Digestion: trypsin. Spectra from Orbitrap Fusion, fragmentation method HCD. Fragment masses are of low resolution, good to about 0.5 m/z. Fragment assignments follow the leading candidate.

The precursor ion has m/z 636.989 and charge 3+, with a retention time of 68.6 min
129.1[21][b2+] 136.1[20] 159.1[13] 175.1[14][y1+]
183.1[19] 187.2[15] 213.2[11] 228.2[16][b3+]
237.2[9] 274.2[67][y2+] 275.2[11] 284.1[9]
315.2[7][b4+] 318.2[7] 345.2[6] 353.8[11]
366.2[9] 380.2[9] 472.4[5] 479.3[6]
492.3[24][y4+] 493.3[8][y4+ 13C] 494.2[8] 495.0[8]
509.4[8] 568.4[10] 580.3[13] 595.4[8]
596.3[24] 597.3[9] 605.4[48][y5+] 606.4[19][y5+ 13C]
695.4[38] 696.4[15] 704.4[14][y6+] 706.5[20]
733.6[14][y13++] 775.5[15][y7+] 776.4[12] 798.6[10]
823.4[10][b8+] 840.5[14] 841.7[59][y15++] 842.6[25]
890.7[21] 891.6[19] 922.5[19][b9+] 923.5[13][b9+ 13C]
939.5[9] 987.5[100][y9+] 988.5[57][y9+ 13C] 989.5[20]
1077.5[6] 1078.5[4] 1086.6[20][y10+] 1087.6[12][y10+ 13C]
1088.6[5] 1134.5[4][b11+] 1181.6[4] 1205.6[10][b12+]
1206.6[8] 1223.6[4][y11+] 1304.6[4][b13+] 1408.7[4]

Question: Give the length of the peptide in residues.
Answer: It contains 18 residues.

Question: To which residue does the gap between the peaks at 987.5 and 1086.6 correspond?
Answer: The peaks are 99.1 apart, matching valine (V) with residue mass 99.1.

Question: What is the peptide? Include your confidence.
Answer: GAVSELEHVPDAVLCDVR
Probability: 99%

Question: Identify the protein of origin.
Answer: F-box/WD repeat-containing protein 8 (Fbxw8, Q8BIA4), residues 200 to 217.

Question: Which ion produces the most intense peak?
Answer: At m/z 987.5: y9+, corresponding to the last 9 residues (PDAVLCDVR), charge 1+.

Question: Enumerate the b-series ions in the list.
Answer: b2, b3, b4, b8, b9, b11, b12 and b13.